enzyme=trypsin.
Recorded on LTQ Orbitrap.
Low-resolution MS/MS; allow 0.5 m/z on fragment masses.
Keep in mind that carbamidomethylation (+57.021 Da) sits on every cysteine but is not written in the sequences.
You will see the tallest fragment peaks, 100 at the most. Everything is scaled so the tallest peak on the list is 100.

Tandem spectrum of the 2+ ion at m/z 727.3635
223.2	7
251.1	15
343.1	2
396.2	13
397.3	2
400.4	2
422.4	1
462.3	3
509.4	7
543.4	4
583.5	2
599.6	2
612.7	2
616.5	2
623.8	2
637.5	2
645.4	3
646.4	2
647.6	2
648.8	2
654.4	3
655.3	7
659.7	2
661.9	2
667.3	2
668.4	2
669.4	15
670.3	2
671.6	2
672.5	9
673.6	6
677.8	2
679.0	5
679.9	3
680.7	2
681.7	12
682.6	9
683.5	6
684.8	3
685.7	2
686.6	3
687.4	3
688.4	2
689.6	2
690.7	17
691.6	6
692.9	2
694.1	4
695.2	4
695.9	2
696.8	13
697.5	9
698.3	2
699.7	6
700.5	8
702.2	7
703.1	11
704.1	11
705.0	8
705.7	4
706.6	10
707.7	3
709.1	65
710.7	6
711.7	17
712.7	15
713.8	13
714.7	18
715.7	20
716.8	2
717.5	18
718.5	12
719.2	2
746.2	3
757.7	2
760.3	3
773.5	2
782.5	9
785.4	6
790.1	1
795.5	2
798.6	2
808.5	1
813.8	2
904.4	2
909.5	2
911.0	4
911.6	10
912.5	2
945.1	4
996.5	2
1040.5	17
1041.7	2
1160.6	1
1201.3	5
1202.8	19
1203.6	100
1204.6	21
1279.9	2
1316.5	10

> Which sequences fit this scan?
1. HIYEEICSQLR[+6.0201] - near certain, 99%

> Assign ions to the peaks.
a2 at 223.2 | b2 at 251.1 | b3-H2O at 396.2 | b3-H2O iso1 at 397.3 | y4 at 509.4 | b4 at 543.4 | b5-H2O at 654.4 | y5 at 669.4 | y5 iso1 at 670.3 | b5 at 672.5 | y6 at 782.5 | b6 at 785.4 | y7 at 911.6 | y7 iso1 at 912.5 | y8 at 1040.5 | y8 iso1 at 1041.7 | y9 at 1203.6 | y9 iso1 at 1204.6 | y10 at 1316.5

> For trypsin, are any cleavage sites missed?
Zero missed sites.